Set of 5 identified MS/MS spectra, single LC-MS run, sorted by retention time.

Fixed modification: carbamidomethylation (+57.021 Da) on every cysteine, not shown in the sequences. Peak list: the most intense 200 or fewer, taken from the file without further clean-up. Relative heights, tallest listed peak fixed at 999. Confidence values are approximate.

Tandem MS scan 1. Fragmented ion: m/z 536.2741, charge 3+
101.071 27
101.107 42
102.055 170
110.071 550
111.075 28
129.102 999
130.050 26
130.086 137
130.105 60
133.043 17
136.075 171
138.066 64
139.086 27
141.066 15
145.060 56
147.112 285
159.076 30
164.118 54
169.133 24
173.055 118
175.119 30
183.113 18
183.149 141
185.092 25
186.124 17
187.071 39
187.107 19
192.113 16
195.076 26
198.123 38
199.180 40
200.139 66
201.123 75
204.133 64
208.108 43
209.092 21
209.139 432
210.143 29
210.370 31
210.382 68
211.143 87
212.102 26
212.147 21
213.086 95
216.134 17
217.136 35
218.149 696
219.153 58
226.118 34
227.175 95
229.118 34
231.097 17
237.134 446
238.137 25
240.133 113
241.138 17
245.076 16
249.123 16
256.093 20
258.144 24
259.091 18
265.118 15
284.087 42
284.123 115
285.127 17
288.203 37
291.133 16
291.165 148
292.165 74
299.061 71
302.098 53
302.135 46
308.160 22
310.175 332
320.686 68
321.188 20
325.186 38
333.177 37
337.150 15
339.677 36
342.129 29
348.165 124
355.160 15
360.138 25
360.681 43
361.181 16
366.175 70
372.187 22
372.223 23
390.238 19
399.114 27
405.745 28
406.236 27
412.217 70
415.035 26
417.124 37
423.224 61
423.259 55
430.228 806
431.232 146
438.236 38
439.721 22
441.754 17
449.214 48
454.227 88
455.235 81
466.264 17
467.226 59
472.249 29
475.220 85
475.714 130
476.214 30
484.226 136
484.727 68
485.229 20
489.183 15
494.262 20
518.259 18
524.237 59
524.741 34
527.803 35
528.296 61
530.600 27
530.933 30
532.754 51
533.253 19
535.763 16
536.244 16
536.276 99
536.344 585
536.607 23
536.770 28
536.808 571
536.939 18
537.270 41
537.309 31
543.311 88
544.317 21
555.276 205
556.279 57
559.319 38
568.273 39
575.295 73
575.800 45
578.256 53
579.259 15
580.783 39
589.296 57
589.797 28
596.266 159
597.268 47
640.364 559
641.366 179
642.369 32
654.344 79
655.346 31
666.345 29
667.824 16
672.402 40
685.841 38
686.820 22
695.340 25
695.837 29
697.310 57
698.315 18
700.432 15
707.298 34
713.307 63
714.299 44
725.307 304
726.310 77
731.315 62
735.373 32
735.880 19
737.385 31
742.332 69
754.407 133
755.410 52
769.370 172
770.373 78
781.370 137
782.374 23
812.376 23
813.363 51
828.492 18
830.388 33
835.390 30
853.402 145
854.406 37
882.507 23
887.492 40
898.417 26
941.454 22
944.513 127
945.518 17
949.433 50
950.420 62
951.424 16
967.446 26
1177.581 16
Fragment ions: 101.107: K immonium; 102.055: E immonium; 110.071: H immonium; 111.075: H immonium 13C; 129.102: y1-H2O; 130.086: y1-NH3; 130.105: y1-H2O 13C; 147.112: y1; 159.076: int(DA-CO); 183.149: int(PL-CO); 185.092: int(PD-CO); 187.071: int(DA); 200.139: y2-H2O; 201.123: y2-NH3; 209.139: a2; 210.143: a2 13C; 211.143: int(PL); 212.102: int(NP); 212.147: int(PL) 13C; 213.086: int(PD); 218.149: y2; 219.153: y2 13C; 229.118: int(VE); 231.097: int(ET); 237.134: b2; 238.137: b2 13C; 240.133: int(EK-H2O); 241.138: int(EK-H2O) 13C; 258.144: int(EK); 259.091: int(EE); 284.123: int(PDA); 285.127: int(PDA) 13C; 320.686: y6++; 321.188: y6++ 13C; 325.186: int(NPL); 333.177: y3; 342.129: int(ETE-H2O); 348.165: b3-H2O; 360.138: int(ETE); 366.175: b3; 372.187: int(EKN); 412.217: y4-H2O; 423.224: int(PLPD); 430.228: y4; 431.232: y4 13C; 441.754: y8++; 449.214: b4-H2O; 467.226: b4; 475.220: b8-H2O++; 475.714: b8-NH3++; 476.214: b8-NH3++ 13C; 484.226: b8++; 484.727: b8++ 13C; 485.229: b8++ 13C2; 489.183: int(ETEE); 494.262: int(PLPDA); 524.237: b9-NH3++; 524.741: b9-NH3++ 13C; 530.600: precursor-NH3+++; 530.933: precursor-NH3+++ 13C; 532.754: b9++; 533.253: b9++ 13C; 536.276: precursor+++; 536.607: precursor+++ 13C; 536.939: precursor+++ 13C2; 543.311: y5; 544.317: y5 13C; 568.273: a5; 578.256: b5-H2O; 579.259: b5-H2O 13C; 580.783: b10-NH3++; 589.296: b10++; 589.797: b10++ 13C; 596.266: b5; 597.268: b5 13C; 640.364: y6; 641.366: y6 13C; 642.369: y6 13C2; 685.841: y12++; 686.820: b12-NH3++; 695.340: b12++; 695.837: b12++ 13C; 697.310: a6; 698.315: a6 13C; 707.298: b6-H2O; 725.307: b6; 726.310: b6 13C; 735.373: y13++; 735.880: y13++ 13C; 737.385: y7-NH3; 754.407: y7; 755.410: y7 13C; 835.390: b7-H2O; 853.402: b7; 854.406: b7 13C; 882.507: y8; 949.433: b8-H2O; 950.420: b8-NH3; 951.424: b8-NH3 13C; 967.446: b8; 1177.581: b10
Interpretation: HVETEEKNPLPDAK
Conf.: very strong
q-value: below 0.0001
Source protein: Microtubule-associated protein futsch-like (LOC116298974, A0A6P8ICI1)
Observed mass: 1605.800 Da
Order taken from the database: none

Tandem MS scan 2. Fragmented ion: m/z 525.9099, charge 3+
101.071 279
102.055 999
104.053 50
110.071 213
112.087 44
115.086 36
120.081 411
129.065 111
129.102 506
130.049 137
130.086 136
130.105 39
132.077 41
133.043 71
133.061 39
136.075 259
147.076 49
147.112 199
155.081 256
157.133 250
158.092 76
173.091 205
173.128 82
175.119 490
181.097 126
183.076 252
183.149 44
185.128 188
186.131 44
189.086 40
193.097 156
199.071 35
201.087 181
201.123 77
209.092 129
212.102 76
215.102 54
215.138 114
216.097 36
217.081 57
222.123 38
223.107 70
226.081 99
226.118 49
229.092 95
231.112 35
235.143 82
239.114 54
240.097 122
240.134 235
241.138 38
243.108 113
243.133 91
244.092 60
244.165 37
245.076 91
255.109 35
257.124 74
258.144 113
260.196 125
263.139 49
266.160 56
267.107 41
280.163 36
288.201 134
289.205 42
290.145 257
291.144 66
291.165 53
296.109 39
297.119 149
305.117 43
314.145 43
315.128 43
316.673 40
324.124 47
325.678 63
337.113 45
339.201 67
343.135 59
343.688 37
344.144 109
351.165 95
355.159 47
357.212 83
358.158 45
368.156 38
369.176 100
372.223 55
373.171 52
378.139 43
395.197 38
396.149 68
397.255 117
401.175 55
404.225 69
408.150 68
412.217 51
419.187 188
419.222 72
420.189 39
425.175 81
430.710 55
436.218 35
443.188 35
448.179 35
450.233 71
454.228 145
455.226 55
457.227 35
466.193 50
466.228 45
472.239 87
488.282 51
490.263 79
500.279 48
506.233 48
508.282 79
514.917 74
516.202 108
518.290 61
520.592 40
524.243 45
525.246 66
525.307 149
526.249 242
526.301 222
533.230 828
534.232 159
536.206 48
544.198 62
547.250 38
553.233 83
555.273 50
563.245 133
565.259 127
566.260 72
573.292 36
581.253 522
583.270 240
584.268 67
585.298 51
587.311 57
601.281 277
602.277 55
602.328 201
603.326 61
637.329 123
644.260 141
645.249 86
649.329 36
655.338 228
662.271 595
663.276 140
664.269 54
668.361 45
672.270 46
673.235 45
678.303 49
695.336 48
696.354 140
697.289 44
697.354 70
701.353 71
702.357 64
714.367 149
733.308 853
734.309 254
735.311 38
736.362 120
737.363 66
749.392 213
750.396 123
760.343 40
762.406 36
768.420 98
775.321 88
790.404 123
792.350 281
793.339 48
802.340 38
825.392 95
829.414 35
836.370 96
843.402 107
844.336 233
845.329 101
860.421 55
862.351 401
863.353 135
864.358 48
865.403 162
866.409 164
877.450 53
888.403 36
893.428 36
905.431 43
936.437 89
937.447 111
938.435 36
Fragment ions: 102.055: a1; 112.087: R-NH3 immonium; 158.092: y1-NH3; 173.091: int(EA-CO); 175.119: y1; 183.076: int(EA-H2O); 201.087: int(EA); 215.102: int(VD); 215.138: int(EI-CO); 216.097: int(EN-CO); 217.081: int(DE-CO); 226.081: int(EN-H2O); 240.134: b2-H2O; 241.138: b2-H2O 13C; 243.133: int(EI); 244.092: int(EN); 245.076: int(DE); 258.144: b2; 290.145: y2; 297.119: int(AEN-H2O); 315.128: int(AEN); 339.201: b3-H2O; 344.144: int(VDE); 357.212: b3; 358.158: int(DEI); 401.175: y3-H2O; 419.187: y3; 420.189: y3 13C; 454.228: b4-H2O; 457.227: int(VDEI); 472.239: b4; 516.202: y4-NH3; 533.230: y4; 534.232: y4 13C; 583.270: b5-H2O; 601.281: b5; 644.260: y5-H2O; 645.249: y5-NH3; 662.271: y5; 663.276: y5 13C; 696.354: b6-H2O; 697.354: b6-H2O 13C; 714.367: b6; 733.308: y6; 734.309: y6 13C; 735.311: y6 13C2; 825.392: b7-H2O; 843.402: b7; 844.336: y7-H2O; 845.329: y7-NH3; 862.351: y7; 863.353: y7 13C; 864.358: y7 13C2
Interpretation: EKVDEIEAENEDR
Conf.: very strong
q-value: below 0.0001
Source protein: Vigilin-like (LOC116290901, A0A6P8HFY0)
Observed mass: 1574.708 Da
Order taken from the database: E1-K2

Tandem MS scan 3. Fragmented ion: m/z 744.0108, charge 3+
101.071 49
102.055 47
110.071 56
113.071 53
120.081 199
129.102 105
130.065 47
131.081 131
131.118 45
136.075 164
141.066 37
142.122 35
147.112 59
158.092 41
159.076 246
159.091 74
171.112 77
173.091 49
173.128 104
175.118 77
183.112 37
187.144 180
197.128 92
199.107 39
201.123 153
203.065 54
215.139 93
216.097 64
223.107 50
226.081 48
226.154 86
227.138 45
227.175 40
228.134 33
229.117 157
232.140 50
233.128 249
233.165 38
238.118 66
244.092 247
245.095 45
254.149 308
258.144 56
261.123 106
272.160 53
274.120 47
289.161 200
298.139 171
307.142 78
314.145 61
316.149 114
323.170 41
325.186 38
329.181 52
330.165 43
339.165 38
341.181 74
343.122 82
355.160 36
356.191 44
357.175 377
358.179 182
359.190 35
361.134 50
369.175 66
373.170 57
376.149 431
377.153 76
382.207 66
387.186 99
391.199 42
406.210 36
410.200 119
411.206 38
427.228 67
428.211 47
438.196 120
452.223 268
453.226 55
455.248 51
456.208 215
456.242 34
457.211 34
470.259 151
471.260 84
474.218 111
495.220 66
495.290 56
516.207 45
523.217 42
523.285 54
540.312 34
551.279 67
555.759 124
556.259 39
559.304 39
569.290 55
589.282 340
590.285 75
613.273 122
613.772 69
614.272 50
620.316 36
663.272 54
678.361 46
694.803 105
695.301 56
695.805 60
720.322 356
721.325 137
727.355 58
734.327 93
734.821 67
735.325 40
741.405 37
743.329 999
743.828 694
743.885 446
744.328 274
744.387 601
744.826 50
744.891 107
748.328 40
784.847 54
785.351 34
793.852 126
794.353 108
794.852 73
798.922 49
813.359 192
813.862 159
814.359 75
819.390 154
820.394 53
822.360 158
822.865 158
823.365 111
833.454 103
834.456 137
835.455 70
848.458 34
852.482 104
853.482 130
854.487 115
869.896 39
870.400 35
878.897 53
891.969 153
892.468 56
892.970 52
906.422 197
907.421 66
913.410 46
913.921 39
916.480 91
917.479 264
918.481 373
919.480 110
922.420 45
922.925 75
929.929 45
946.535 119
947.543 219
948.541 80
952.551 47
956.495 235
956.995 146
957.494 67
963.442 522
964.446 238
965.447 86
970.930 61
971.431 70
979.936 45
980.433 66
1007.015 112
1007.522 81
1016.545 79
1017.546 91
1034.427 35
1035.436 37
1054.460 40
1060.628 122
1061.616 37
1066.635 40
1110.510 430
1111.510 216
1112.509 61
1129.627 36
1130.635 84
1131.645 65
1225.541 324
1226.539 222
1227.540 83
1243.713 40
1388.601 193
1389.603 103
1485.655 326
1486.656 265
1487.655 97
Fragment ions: 110.071: H immonium; 120.081: F immonium; 131.081: a2; 136.075: Y immonium; 141.066: b2-H2O; 158.092: y1-NH3; 159.076: b2; 171.112: int(LG); 173.128: int(SL-CO); 175.118: y1; 183.112: int(SL-H2O); 187.144: int(TI-CO); 197.128: int(TI-H2O); 199.107: int(TP); 201.123: int(SL); 203.065: int(DS); 215.139: int(TI); 229.117: int(ID); 232.140: y2; 233.128: int(PY-CO); 254.149: b3-H2O; 258.144: int(SLG); 261.123: int(PY); 272.160: b3; 289.161: y3; 298.139: int(IDS-H2O); 316.149: int(IDS); 330.165: int(TID); 359.190: a4; 369.175: b4-H2O; 373.170: int(DSLG); 376.149: int(PYD); 377.153: int(PYD) 13C; 387.186: b4; 391.199: int(FGSV); 410.200: y7++; 452.223: y4; 453.226: y4 13C; 456.208: b5-H2O; 457.211: b5-H2O 13C; 474.218: b5; 523.217: int(PYDF); 555.759: y10++; 556.259: y10++ 13C; 569.290: b6-H2O; 589.282: y5; 590.285: y5 13C; 613.273: y11++; 613.772: y11++ 13C; 614.272: y11++ 13C2; 694.803: y12++; 695.301: y12++ 13C; 695.805: y12++ 13C2; 720.322: y6; 721.325: y6 13C; 727.355: b8-H2O; 734.327: y13-H2O++; 784.847: y14-H2O++; 785.351: y14-H2O++ 13C; 793.852: y14++; 794.353: y14++ 13C; 794.852: y14++ 13C2; 813.359: y15-H2O++; 813.862: y15-H2O++ 13C; 814.359: y15-H2O++ 13C2; 819.390: y7; 820.394: y7 13C; 822.360: y15++; 822.865: y15++ 13C; 823.365: y15++ 13C2; 869.896: y16-H2O++; 870.400: y16-H2O++ 13C; 906.422: y8; 907.421: y8 13C; 913.410: y17-H2O++; 922.420: y17++; 922.925: y17++ 13C; 963.442: y9; 964.446: y9 13C; 965.447: y9 13C2; 970.930: y18-H2O++; 971.431: y18-H2O++ 13C; 979.936: y18++; 980.433: y18++ 13C; 1110.510: y10; 1111.510: y10 13C; 1112.509: y10 13C2; 1225.541: y11; 1226.539: y11 13C; 1227.540: y11 13C2; 1388.601: y12; 1389.603: y12 13C; 1485.655: y13; 1486.656: y13 13C; 1487.655: y13 13C2
Interpretation: GTIDSLGTPYDFGSVMHYGGR
Conf.: very strong
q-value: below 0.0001
Source protein: Metalloendopeptidase (LOC116306207, A0A6P8J3F8)
Observed mass: 2229.011 Da
Order taken from the database: G1-T2

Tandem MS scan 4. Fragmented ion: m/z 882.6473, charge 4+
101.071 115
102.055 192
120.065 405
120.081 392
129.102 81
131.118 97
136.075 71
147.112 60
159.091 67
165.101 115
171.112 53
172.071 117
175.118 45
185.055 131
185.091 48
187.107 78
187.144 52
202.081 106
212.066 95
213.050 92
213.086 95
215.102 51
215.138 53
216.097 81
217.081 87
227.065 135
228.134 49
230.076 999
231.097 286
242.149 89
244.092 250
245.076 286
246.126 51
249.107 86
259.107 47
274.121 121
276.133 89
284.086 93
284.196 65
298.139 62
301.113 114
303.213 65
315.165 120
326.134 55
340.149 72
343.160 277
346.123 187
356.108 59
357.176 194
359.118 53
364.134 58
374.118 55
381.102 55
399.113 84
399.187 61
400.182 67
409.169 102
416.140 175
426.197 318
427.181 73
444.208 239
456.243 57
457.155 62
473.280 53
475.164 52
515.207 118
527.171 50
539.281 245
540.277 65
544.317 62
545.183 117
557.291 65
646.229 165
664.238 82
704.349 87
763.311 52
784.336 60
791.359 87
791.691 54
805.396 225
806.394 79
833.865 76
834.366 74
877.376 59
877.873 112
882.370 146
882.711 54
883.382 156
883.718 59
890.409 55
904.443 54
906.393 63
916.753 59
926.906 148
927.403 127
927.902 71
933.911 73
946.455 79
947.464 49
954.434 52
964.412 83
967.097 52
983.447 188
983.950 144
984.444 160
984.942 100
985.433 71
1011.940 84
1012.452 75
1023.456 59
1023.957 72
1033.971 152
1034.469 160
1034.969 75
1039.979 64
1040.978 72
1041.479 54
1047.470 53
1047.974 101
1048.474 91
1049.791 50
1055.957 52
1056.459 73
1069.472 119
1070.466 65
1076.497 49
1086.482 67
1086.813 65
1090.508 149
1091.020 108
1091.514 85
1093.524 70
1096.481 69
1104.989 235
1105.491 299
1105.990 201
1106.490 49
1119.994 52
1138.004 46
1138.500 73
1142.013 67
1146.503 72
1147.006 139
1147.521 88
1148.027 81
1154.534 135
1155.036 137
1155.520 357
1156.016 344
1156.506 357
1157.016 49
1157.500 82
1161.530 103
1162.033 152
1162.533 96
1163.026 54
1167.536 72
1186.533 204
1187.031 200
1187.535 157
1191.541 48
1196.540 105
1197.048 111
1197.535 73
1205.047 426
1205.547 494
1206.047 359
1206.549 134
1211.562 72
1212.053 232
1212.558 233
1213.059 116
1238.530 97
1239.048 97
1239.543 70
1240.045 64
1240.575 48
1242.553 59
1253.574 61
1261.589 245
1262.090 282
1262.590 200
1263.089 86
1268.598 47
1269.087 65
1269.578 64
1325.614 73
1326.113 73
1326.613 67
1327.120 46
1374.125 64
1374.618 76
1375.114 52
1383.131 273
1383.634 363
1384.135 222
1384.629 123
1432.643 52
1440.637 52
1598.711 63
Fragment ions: 101.071: Q immonium; 102.055: y1-H2O; 120.065: y1; 159.091: W immonium; 171.112: int(AV); 172.071: int(GN); 185.091: int(PS); 187.107: int(DV-CO); 187.144: int(LT-CO); 202.081: a2; 212.066: b2-H2O; 213.050: b2-NH3; 215.102: int(DV); 215.138: int(LT); 216.097: int(QD-CO); 217.081: int(SE); 227.065: int(ED-H2O); 228.134: int(NL); 230.076: b2; 231.097: y2-H2O; 242.149: int(LQ); 244.092: int(QD); 245.076: int(ED); 249.107: y2; 284.196: int(AVL); 301.113: int(GNE); 315.165: a3; 326.134: b3-NH3; 343.160: b3; 346.123: y3-H2O; 356.108: int(EDE-H2O); 357.176: int(LQD); 359.118: int(NED); 364.134: y3; 374.118: int(EDE); 400.182: int(QDVG); 416.140: int(GNED); 426.197: b4-H2O; 427.181: b4-NH3; 444.208: b4; 456.243: int(VLQD); 475.164: y4-H2O; 539.281: b5-H2O; 557.291: b5; 646.229: y6-H2O; 664.238: y6; 763.311: y7; 1069.472: b19++; 1119.994: b20++; 1146.503: b21-H2O++; 1147.006: b21-NH3++; 1155.520: b21++; 1156.016: b21++ 13C; 1167.536: b10; 1196.540: b22-NH3++; 1197.048: b22-NH3++ 13C; 1205.047: b22++; 1205.547: b22++ 13C; 1206.047: b22++ 13C2; 1206.549: b22++ 13C3; 1261.589: b23++; 1262.090: b23++ 13C; 1262.590: b23++ 13C2; 1263.089: b23++ 13C3; 1325.614: b24++; 1326.113: b24++ 13C; 1326.613: b24++ 13C2; 1327.120: b24++ 13C3; 1374.125: b25-H2O++; 1374.618: b25-H2O++ 13C; 1375.114: b25-H2O++ 13C2; 1383.131: b25++; 1383.634: b25++ 13C; 1384.135: b25++ 13C2; 1384.629: b25++ 13C3
Interpretation: DNLTLWTADHPSEEADRGETAVLQDVGNEDET
Conf.: strong
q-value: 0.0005
Source protein: 14-3-3-like protein (LOC116304787, A0A6P8IWK4)
Observed mass: 3526.560 Da
Order taken from the database: D1-N2, W6-H10, P11-E19, G27-E29

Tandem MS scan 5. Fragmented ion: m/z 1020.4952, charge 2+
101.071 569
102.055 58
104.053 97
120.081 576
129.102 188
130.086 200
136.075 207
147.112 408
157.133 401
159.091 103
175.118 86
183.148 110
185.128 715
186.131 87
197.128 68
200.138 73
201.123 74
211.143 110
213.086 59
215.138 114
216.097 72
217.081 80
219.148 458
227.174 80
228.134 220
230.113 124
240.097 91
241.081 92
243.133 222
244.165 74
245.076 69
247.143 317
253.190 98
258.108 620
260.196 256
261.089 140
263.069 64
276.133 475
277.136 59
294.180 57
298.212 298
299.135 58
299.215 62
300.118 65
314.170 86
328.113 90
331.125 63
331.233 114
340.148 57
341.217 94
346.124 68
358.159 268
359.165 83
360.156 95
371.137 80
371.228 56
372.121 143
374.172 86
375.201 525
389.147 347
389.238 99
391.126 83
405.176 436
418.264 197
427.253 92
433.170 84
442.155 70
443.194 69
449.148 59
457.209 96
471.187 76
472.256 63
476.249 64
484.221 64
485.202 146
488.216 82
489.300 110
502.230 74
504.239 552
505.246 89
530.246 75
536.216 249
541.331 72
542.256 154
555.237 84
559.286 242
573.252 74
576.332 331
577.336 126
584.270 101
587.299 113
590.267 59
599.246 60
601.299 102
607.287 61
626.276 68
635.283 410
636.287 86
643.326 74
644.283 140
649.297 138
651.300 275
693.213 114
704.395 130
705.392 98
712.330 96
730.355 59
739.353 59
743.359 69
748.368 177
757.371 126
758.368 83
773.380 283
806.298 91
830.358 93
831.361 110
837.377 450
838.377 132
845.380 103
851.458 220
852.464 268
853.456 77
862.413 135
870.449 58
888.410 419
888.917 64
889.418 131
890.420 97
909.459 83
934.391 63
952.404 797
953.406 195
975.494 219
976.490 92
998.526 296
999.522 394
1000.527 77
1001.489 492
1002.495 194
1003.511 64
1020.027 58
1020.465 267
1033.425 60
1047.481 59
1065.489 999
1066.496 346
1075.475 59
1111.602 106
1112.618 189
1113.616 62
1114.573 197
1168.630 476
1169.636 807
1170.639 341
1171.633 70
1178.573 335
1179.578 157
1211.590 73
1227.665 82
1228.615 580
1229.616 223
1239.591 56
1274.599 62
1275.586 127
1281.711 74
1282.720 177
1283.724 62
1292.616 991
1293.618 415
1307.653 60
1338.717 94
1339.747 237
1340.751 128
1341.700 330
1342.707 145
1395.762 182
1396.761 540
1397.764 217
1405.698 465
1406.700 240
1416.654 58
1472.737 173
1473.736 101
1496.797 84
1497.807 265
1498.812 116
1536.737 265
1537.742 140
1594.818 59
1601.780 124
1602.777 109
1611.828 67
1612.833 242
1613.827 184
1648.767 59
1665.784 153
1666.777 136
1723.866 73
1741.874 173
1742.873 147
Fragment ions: 101.071: Q immonium; 102.055: E immonium; 104.053: M immonium; 120.081: F immonium; 129.102: y1-H2O; 130.086: y1-NH3; 147.112: y1; 159.091: W immonium; 219.148: a2; 247.143: b2; 260.196: y2; 340.148: int(DEI-H2O); 341.217: int(INI); 358.159: int(DEI); 359.165: int(DEI) 13C; 371.137: int(QEM-H2O); 371.228: y3-H2O; 374.172: int(EMI); 375.201: b3; 389.147: int(QEM); 389.238: y3; 405.176: int(FQE); 449.148: int(DWM(ox)); 472.256: int(MINI); 476.249: a4; 488.216: int(EMIN); 502.230: int(QEMI); 504.239: b4; 505.246: b4 13C; 536.216: int(FQEM); 587.299: y5-CH4SO; 607.287: a5; 635.283: b5; 636.287: b5 13C; 651.300: y5; 730.355: b6-H2O; 748.368: b6; 773.380: y6-CH4SO; 837.377: y6; 838.377: y6 13C; 845.380: b7-NH3; 862.413: b7; 888.410: y14-H2O++; 888.917: y14-H2O++ 13C; 889.418: y14-H2O++ 13C2; 934.391: y7-H2O; 952.404: y7; 953.406: y7 13C; 975.494: b8; 976.490: b8 13C; 1001.489: y8-CH4SO; 1002.495: y8-CH4SO 13C; 1047.481: y8-H2O; 1065.489: y8; 1066.496: y8 13C; 1114.573: y9-CH4SO; 1178.573: y9; 1179.578: y9 13C; 1228.615: y10-CH4SO; 1229.616: y10-CH4SO 13C; 1274.599: y10-H2O; 1275.586: y10-NH3; 1292.616: y10; 1293.618: y10 13C; 1341.700: y11-CH4SO; 1342.707: y11-CH4SO 13C; 1405.698: y11; 1406.700: y11 13C; 1472.737: y12-CH4SO; 1473.736: y12-CH4SO 13C; 1601.780: y13-CH4SO; 1602.777: y13-CH4SO 13C; 1648.767: y13-NH3; 1665.784: y13; 1666.777: y13 13C
Interpretation: VFQEMINIIDWM(ox)DEIK
Conf.: very strong
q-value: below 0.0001
Source protein: Spectrin beta chain (LOC116290061, A0A6P8HCV3)
Observed mass: 2038.976 Da
Order taken from the database: V1-F2, M12-D13

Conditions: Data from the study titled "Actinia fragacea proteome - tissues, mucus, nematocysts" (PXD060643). Source organism: Actinia fragacea. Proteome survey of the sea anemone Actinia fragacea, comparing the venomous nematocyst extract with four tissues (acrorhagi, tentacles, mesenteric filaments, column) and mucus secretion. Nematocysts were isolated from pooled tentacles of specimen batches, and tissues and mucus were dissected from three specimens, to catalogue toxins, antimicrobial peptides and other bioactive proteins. Recorded for this sample: material: nematocysts; extract: SDT buffer protein extract, trypsin digest. Proteins were subjected to digestion with trypsin. Spectra from Q Exactive HF.